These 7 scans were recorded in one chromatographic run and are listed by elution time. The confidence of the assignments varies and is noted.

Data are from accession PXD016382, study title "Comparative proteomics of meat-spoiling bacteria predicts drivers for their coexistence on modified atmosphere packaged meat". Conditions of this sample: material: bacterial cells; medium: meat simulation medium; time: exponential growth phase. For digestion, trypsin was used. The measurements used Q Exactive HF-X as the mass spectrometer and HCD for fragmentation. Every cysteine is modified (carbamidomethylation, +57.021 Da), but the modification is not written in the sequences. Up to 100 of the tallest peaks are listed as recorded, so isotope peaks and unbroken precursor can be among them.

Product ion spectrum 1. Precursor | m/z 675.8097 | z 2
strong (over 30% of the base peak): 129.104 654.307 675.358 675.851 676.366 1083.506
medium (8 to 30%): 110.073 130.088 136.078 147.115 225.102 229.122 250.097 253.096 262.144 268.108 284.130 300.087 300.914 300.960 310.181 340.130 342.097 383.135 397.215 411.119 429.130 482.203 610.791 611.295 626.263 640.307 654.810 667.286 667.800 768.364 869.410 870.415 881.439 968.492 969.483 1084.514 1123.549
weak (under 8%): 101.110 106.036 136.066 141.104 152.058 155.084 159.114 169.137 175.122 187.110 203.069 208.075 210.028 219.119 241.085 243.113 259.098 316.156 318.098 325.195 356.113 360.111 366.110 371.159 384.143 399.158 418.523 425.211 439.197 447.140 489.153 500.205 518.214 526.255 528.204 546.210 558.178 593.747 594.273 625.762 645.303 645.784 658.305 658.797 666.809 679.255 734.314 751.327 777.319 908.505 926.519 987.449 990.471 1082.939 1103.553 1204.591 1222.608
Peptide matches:
1) (carb)-SHDVTNQESYK (0.90)
Peaks accounted for:
m/z 147.115: y1
m/z 310.181: y2
m/z 397.215: y3
m/z 526.255: y4
m/z 654.307: y5
m/z 768.364: y6
m/z 869.410: y7
m/z 968.492: y8
m/z 1083.506: y9
m/z 610.791: y10^2+
m/z 268.108: b2
m/z 383.135: b3
m/z 482.203: b4
m/z 129.104: y1-H2O
m/z 130.088: y1-NH3
m/z 751.327: y6-NH3
m/z 250.097: b2-H2O
m/z 593.747: b10-H2O^2+
m/z 666.809: precursor-H2O^2+
m/z 667.286: precursor-NH3^2+
m/z 316.156: DVT internal
m/z 101.110: K immonium
m/z 110.073: H immonium
m/z 136.078: Y immonium
m/z 611.295: y10^2+ isotope
m/z 870.415: y7 isotope
m/z 1084.514: y9 isotope

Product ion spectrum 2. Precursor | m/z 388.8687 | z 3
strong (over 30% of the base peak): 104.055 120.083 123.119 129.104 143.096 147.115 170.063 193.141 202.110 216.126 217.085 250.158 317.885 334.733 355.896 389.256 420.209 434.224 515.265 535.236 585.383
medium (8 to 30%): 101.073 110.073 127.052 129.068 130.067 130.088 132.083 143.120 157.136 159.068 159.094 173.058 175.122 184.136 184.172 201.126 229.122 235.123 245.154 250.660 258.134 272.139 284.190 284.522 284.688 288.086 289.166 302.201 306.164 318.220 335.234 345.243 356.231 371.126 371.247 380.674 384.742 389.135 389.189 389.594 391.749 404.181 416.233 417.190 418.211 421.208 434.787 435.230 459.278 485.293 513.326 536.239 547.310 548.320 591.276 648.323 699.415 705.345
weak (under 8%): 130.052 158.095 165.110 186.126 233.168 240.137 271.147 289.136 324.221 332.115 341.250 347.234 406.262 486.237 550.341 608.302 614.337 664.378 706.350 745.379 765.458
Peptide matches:
1) MKEPMLQMR picked at isotope +1 (0.90)
Peaks accounted for:
m/z 175.122: y1
m/z 306.164: y2
m/z 434.224: y3
m/z 547.310: y4
m/z 158.095: y1-NH3
m/z 289.136: y2-NH3
m/z 101.073: Q immonium
m/z 104.055: M immonium
m/z 435.230: y3 isotope

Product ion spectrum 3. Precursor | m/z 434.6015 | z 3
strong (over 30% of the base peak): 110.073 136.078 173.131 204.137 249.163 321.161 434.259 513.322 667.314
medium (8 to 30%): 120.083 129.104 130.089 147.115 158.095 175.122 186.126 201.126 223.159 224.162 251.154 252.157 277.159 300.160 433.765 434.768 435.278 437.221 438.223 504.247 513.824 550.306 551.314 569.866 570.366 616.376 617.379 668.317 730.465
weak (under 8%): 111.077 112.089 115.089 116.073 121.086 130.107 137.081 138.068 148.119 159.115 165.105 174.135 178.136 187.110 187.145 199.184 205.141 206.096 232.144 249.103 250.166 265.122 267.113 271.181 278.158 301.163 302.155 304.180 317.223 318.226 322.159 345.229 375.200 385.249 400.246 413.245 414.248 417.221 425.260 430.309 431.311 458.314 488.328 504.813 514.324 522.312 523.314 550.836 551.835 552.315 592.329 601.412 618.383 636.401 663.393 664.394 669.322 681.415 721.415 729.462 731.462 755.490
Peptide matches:
1) YINRPSIIIGR (0.99)
Peaks accounted for:
m/z 175.122: y1
m/z 232.144: y2
m/z 345.229: y3
m/z 458.314: y4
m/z 755.490: y7
m/z 513.322: y9^2+
m/z 569.866: y10^2+
m/z 277.159: b2
m/z 158.095: y1-NH3
m/z 504.813: y9-NH3^2+
m/z 249.163: a2
m/z 112.089: R-NH3 immonium
m/z 136.078: Y immonium
m/z 137.081: Y immonium isotope
m/z 250.166: a2 isotope
m/z 513.824: y9^2+ isotope
m/z 514.324: y9^2+ 2nd isotope
m/z 570.366: y10^2+ isotope

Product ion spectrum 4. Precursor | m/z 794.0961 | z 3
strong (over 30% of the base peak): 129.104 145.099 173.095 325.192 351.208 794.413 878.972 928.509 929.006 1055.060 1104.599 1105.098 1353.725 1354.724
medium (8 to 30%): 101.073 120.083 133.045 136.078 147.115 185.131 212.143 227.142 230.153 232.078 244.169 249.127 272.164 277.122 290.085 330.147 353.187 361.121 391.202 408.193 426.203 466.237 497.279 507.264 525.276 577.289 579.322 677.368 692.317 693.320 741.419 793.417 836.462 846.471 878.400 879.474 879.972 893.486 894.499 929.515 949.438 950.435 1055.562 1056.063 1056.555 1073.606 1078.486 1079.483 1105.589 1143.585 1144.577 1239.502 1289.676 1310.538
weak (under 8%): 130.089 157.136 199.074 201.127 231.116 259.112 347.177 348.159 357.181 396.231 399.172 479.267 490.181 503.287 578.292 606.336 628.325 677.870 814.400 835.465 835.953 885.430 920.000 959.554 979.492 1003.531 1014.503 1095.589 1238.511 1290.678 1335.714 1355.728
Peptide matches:
1) TAVN(-nh3)GVVSSTKPLSYGGTVIDGFK (0.75)
2) something else (0.25)
Peaks accounted for:
m/z 147.115: y1
m/z 351.208: y3
m/z 466.237: y4
m/z 579.322: y5
m/z 836.462: y8
m/z 893.486: y9
m/z 1143.585: y11
m/z 1353.725: y13
m/z 677.368: y13^2+
m/z 741.419: y14^2+
m/z 835.465: y16^2+
m/z 878.972: y17^2+
m/z 928.509: y18^2+
m/z 1055.060: y21^2+
m/z 1104.599: y22^2+
m/z 173.095: b2
m/z 272.164: b3
m/z 426.203: b5
m/z 525.276: b6
m/z 129.104: y1-H2O
m/z 130.089: y1-NH3
m/z 1335.714: y13-H2O
m/z 1095.589: y22-H2O^2+
m/z 408.193: b5-H2O
m/z 507.264: b6-H2O
m/z 606.336: b7-H2O
m/z 145.099: a2
m/z 244.169: a3
m/z 497.279: a6
m/z 201.127: LS internal
m/z 212.143: TK-H2O internal
m/z 230.153: TK internal
m/z 353.187: VN(-nh3)GV internal
m/z 120.083: F immonium
m/z 136.078: Y immonium
m/z 677.870: y13^2+ isotope
m/z 879.474: y17^2+ isotope
m/z 879.972: y17^2+ 2nd isotope
m/z 929.006: y18^2+ isotope
m/z 929.515: y18^2+ 2nd isotope
m/z 1055.562: y21^2+ isotope
m/z 1056.063: y21^2+ 2nd isotope
m/z 1105.098: y22^2+ isotope
m/z 1354.724: y13 isotope
m/z 1355.728: y13 2nd isotope

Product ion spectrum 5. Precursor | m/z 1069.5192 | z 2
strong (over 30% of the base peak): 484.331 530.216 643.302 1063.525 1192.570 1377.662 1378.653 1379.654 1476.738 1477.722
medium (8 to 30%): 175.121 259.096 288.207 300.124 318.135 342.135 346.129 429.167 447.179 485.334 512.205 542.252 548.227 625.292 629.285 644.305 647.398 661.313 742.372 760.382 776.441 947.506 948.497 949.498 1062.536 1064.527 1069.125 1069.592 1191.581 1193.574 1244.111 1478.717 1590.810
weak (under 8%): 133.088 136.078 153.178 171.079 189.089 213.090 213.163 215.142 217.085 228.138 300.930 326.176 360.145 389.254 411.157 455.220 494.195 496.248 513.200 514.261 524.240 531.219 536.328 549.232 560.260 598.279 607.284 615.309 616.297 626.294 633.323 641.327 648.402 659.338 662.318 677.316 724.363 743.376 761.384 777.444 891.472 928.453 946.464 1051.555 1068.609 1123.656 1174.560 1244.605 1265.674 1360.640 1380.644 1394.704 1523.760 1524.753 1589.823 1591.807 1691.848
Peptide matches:
1) TSEETIVWEDGN(deam)EYPVIR (0.90)
2) TSEETIVWEDGNEYPVIR picked at isotope +1 (0.05)
Peaks accounted for (top candidate):
m/z 175.121: y1
m/z 288.207: y2
m/z 484.331: y4
m/z 647.398: y5
m/z 776.441: y6
m/z 891.472: y7
m/z 948.497: y8
m/z 1063.525: y9
m/z 1192.570: y10
m/z 1378.653: y11
m/z 1477.722: y12
m/z 1590.810: y13
m/z 1691.848: y14
m/z 189.089: b2
m/z 318.135: b3
m/z 447.179: b4
m/z 548.227: b5
m/z 661.313: b6
m/z 760.382: b7
m/z 946.464: b8
m/z 1174.560: y10-H2O
m/z 1360.640: y11-H2O
m/z 171.079: b2-H2O
m/z 300.124: b3-H2O
m/z 429.167: b4-H2O
m/z 530.216: b5-H2O
m/z 643.302: b6-H2O
m/z 742.372: b7-H2O
m/z 928.453: b8-H2O
m/z 633.323: a6
m/z 213.163: IV internal
m/z 215.142: TI internal
m/z 217.085: SE internal
m/z 259.096: EE internal
m/z 342.135: EET-H2O internal
m/z 346.129: SEE internal
m/z 360.145: EET internal
m/z 136.078: Y immonium
m/z 485.334: y4 isotope
m/z 531.219: b5-H2O isotope
m/z 549.232: b5 isotope
m/z 644.305: b6-H2O isotope
m/z 648.402: y5 isotope
m/z 662.318: b6 isotope
m/z 743.376: b7-H2O isotope
m/z 761.384: b7 isotope
m/z 777.444: y6 isotope
m/z 949.498: y8 isotope
m/z 1064.527: y9 isotope
m/z 1193.574: y10 isotope
m/z 1379.654: y11 isotope
m/z 1478.717: y12 isotope
m/z 1591.807: y13 isotope

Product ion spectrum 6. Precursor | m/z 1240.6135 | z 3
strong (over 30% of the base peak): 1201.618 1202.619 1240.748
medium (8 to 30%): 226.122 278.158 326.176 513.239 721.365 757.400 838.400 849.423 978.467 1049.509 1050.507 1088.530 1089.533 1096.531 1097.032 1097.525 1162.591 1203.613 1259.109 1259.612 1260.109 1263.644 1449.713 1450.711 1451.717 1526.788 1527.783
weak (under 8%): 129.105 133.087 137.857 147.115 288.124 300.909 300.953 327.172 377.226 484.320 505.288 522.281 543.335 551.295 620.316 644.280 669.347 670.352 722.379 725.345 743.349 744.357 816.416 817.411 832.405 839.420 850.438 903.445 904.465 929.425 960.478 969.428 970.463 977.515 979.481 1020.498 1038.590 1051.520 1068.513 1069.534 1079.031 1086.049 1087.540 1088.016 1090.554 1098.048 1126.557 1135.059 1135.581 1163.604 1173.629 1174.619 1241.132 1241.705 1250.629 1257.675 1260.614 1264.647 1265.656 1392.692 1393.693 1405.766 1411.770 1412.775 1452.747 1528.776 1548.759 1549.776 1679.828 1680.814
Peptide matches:
1) VGDLHFFSGQIPLDPQTGEMVGETIAEQTDQVMK picked at isotope +2 (0.98)
Peaks accounted for:
m/z 147.115: y1
m/z 278.158: y2
m/z 377.226: y3
m/z 505.288: y4
m/z 620.316: y5
m/z 721.365: y6
m/z 849.423: y7
m/z 978.467: y8
m/z 1049.509: y9
m/z 1162.591: y10
m/z 1263.644: y11
m/z 1392.692: y12
m/z 1449.713: y13
m/z 1548.759: y14
m/z 1679.828: y15
m/z 1096.531: y20^2+
m/z 1259.109: y23^2+
m/z 522.281: b5
m/z 669.347: b6
m/z 816.416: b7
m/z 903.445: b8
m/z 960.478: b9
m/z 1088.530: b10
m/z 1201.618: b11
m/z 1411.770: b13
m/z 1526.788: b14
m/z 1135.059: b21^2+
m/z 832.405: y7-NH3
m/z 1087.540: y20-H2O^2+
m/z 1088.016: y20-NH3^2+
m/z 326.176: b6-H2O^2+
m/z 1126.557: b21-NH3^2+
m/z 129.105: a2
m/z 1173.629: a11
m/z 226.122: PQ internal
m/z 288.124: TGE internal
m/z 327.172: PQT internal
m/z 513.239: PQTGE internal
m/z 644.280: PQTGEM internal
m/z 670.352: b6 isotope
m/z 1050.507: y9 isotope
m/z 1089.533: b10 isotope
m/z 1097.032: y20^2+ isotope
m/z 1097.525: y20^2+ 2nd isotope
m/z 1163.604: y10 isotope
m/z 1202.619: b11 isotope
m/z 1203.613: b11 2nd isotope
m/z 1259.612: y23^2+ isotope
m/z 1260.109: y23^2+ 2nd isotope
m/z 1260.614: y23^2+ 3rd isotope
m/z 1264.647: y11 isotope
m/z 1265.656: y11 2nd isotope
m/z 1393.693: y12 isotope
m/z 1412.775: b13 isotope
m/z 1450.711: y13 isotope
m/z 1451.717: y13 2nd isotope
m/z 1527.783: b14 isotope
m/z 1528.776: b14 2nd isotope

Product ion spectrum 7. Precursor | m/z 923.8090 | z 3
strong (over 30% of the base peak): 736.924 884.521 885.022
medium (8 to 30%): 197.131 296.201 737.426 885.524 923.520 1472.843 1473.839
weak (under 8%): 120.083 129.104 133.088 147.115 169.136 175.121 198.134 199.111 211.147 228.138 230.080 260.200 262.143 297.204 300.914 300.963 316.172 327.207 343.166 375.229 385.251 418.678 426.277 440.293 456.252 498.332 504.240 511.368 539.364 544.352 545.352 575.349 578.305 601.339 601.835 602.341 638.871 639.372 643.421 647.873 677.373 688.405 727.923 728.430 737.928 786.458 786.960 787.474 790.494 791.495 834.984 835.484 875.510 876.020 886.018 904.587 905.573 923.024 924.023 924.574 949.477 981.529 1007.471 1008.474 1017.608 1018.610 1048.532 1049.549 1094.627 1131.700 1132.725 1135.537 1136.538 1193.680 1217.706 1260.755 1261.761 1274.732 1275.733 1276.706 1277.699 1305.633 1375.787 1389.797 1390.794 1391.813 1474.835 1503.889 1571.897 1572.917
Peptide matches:
1) VDSTQGVYVVPAFVGLGAPYWDAEAR picked at isotope +2 (0.55)
2) something else (0.45)
Peaks accounted for:
m/z 175.121: y1
m/z 1007.471: y8
m/z 504.240: y8^2+
m/z 1135.537: y10
m/z 1305.633: y12
m/z 949.477: b9
m/z 1048.532: b10
m/z 120.083: F immonium
m/z 1008.474: y8 isotope
m/z 1136.538: y10 isotope